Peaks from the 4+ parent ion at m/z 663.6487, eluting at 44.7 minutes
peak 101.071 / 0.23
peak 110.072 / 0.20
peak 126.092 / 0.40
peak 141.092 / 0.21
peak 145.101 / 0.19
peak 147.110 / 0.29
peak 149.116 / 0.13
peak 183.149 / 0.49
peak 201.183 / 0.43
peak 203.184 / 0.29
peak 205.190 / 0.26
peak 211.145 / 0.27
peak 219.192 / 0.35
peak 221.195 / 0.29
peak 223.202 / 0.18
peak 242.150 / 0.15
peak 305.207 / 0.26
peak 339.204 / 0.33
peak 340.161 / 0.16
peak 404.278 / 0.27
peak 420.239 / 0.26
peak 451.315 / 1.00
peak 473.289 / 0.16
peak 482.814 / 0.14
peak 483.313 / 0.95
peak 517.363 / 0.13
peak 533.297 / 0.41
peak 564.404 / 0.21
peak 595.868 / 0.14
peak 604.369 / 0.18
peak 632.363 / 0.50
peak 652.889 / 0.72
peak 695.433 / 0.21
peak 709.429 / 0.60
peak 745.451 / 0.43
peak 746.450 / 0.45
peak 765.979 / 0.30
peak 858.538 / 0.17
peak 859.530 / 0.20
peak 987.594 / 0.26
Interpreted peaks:
451.315	y1 +K(itraq8)
564.404	y2 +I
420.239	b1 +(itraq8)-D
483.313	b3 2+ +LK(itraq8)
595.868	b5 2+ +PQ
652.889	b6 2+ +N
709.429	b7 2+ +L
765.979	b8 2+ +L
340.161	internal-PQN
101.071	immonium Q
Rank 1: (itraq8)-DLK(itraq8)PQNLLINADGSIK(itraq8) - very strong, 99%
Modified residues: an iTRAQ 8-plex tag on the N-terminus, an iTRAQ 8-plex tag on K3 and an iTRAQ 8-plex tag on K16
Chemical formula: C97[13C]21H203N30[15N]3O34
Precursor error: -4.9 ppm
Cleavages seen: 8 of 15
Source protein: Cyclin-dependent kinase 2 (CDK2, A0A452DTW9)
Location: 127-142
Order not shown by the fragments: L2-K3, P4-Q5, I9-S14

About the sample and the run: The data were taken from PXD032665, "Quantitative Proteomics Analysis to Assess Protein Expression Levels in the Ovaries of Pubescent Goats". The biological source of the sample is Capra hircus. Experimental condition: strain: Anhui white goat; material: ovary; itraq mix: prepubertal and pubertal ovaries. The digesting enzyme was trypsin. Tandem mass spectra were obtained on Q Exactive HF.